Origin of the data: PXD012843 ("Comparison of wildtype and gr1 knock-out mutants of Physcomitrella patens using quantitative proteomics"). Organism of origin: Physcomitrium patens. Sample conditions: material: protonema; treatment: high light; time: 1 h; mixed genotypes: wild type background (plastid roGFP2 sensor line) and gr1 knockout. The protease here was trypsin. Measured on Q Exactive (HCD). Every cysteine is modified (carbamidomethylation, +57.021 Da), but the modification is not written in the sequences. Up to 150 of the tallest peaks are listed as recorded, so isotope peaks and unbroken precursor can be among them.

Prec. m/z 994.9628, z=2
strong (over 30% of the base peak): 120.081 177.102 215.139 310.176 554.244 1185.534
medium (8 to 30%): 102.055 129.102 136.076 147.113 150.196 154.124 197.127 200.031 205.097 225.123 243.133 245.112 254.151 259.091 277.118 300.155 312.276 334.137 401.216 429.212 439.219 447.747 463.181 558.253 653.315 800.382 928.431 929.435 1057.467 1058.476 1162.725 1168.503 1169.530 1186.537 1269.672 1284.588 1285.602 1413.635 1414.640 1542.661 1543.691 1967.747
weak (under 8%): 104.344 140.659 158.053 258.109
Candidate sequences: {"ELGFEEVQEQFVDEYK": "99%"}
PTMs: none | Monoisotopic mass: 1987.9051 Da | Explained intensity: 77% | Bond coverage: 14 of 15 | Organism: Physcomitrium patens | Measured neutral mass: 1987.911 Da
Ions assigned: 147.113 -> y1; 310.176 -> y2; 439.219 -> y3; 554.244 -> y4; 653.315 -> y5; 800.382 -> y6; 928.431 -> y7; 1057.467 -> y8; 1185.534 -> y9; 1284.588 -> y10; 1413.635 -> y11; 1542.661 -> y12; 243.133 -> b2; 300.155 -> b3; 129.102 -> y1-18; 1168.503 -> y9-17; 225.123 -> b2-18; 429.212 -> b4-18; 558.253 -> b5-18; 102.055 -> a1; 215.139 -> a2; 177.102 -> internal GF-28; 205.097 -> internal GF; 258.109 -> internal QE; 259.091 -> internal EE; 277.118 -> internal FE; 334.137 -> internal GFE; 463.181 -> internal GFEE; 120.081 -> Imm-F; 136.076 -> Imm-Y; 929.435 -> y7 M+1; 1058.476 -> y8 M+1; 1186.537 -> y9 M+1; 1414.640 -> y11 M+1